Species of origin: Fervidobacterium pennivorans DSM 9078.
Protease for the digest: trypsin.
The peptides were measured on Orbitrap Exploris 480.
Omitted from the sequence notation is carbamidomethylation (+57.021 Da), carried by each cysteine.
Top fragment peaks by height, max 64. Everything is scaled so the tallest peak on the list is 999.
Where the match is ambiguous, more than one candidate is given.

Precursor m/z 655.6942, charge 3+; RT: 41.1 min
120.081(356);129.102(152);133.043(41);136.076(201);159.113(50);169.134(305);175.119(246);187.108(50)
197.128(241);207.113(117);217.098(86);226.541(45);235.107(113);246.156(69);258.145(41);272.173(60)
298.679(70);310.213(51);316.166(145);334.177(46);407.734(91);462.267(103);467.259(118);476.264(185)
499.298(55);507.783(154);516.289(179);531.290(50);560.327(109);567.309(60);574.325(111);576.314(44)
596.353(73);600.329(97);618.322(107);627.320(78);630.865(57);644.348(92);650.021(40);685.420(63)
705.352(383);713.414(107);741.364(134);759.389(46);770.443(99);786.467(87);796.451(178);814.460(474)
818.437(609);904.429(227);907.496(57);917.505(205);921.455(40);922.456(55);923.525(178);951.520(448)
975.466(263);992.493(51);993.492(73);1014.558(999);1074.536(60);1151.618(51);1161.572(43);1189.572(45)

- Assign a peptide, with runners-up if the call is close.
  1. RVIACITHPVLSSGAVER (99%)

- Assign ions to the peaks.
  1014.558 y10+, 818.437 y8+, 814.460 b7+, 951.520 b8+, 705.352 y7+, 120.081 b2-NH3++, 169.134 int. PV-CO, 175.119 y1+, 197.128 int. PV, 917.505 y9+, 476.264 b8++, 923.525 a8+, 796.451 b7-H2O+, 507.783 y10++, 467.259 b8-H2O++, 574.325 b10++, 618.322 y6+, 713.414 b6+, 600.329 b5+, 407.734 b7++, 786.467 a7+, 685.420 a6+, 567.309 y11-H2O++, 630.865 b11++, 1151.618 y11+, 310.213 int. PVL, 531.290 y5+, 576.314 y11++, 133.043 immonium C(cam), 650.021 precursor-NH3+++